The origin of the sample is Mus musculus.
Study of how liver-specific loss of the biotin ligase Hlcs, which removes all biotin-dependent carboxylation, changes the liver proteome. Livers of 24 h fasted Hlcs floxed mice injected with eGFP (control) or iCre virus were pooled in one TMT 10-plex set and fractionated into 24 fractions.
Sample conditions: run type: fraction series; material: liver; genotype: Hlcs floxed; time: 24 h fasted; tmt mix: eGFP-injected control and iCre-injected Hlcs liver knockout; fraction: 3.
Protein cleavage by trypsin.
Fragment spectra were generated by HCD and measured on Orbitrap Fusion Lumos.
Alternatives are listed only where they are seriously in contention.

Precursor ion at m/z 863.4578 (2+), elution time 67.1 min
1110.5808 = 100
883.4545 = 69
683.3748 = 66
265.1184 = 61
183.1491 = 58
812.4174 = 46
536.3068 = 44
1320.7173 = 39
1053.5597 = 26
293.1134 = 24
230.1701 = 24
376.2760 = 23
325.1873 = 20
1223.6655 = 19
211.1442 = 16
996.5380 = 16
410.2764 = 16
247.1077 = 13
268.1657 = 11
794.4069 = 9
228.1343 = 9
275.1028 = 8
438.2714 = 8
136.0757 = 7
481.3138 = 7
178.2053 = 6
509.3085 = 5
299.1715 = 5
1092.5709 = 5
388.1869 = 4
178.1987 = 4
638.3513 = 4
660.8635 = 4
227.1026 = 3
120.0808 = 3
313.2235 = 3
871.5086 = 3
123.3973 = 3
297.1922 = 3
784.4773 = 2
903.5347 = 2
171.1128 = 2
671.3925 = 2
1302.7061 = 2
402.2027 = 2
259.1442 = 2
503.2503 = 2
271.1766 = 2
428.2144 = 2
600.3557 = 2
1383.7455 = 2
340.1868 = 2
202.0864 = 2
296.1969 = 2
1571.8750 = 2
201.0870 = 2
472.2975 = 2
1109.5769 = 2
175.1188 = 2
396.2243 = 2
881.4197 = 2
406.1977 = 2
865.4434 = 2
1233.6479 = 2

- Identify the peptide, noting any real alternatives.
  #1 EYLPIGGLAEFC[+57.0215]K[+229.1629]	near certain

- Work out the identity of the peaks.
  Imm-F = 120.0808; Imm-Y = 136.0757; int(IG) = 171.1128; int(LP-CO) = 183.1491; int(AE) = 201.0870; int(LP) = 211.1442; int(IGG) = 228.1343; cleaved tag = 230.1701; a2 = 265.1184; int(PIG) = 268.1657; b2-H2O = 275.1028; b2 = 293.1134; int(GGLA) = 299.1715; int(PIGG) = 325.1873; y1 = 376.2760; b3-H2O = 388.1869; b3 = 406.1977; int(PIGGL) = 438.2714; b4 = 503.2503; int(PIGGLA) = 509.3085; y2 = 536.3068; y10++ = 660.8635; y3 = 683.3748; y4-H2O = 794.4069; y4 = 812.4174; y5-H2O = 865.4434; y5 = 883.4545; y6 = 996.5380; y7 = 1053.5597; y8-H2O = 1092.5709; y8 = 1110.5808; y9 = 1223.6655; y10-H2O = 1302.7061; y10 = 1320.7173

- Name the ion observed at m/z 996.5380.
  Identity of m/z 996.5380: y6 - the last 6 residues (LAEFCK), charge 1+.